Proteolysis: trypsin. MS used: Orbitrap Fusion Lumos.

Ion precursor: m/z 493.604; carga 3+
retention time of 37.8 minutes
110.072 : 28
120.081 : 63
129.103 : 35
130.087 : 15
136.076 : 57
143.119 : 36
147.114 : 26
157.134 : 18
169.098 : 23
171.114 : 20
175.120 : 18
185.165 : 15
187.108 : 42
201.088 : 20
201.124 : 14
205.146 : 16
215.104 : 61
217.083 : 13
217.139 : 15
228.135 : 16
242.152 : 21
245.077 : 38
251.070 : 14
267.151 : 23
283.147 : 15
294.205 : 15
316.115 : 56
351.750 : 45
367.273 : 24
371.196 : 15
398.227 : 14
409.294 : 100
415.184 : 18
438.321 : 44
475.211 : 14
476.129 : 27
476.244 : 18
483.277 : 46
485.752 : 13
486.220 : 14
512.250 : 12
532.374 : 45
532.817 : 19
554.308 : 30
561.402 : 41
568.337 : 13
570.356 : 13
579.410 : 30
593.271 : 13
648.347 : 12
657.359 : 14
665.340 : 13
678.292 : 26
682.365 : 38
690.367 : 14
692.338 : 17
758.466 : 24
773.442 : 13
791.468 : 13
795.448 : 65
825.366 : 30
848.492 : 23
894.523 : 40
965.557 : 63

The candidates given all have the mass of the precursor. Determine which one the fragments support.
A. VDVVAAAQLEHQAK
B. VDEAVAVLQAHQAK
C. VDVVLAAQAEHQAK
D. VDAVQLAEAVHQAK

B, sequence VDEAVAVLQAHQAK.

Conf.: high
Fragment ions:
y1: 147.114
y4: 483.277
y5: 554.308
y6: 682.365
y7: 795.448
y7^2: 398.227
y8: 894.523
y9: 965.557
y10^2: 532.817
y11^2: 568.337
y13^2: 690.367
b2: 215.104
b4: 415.184
y1-H2O: 129.103
y1-NH3: 130.087
y2-NH3: 201.124
y6-NH3: 665.340
a2: 187.108
int. AVA: 242.152
int. DEA: 316.115
int. EAVA: 371.196
Imm-H: 110.072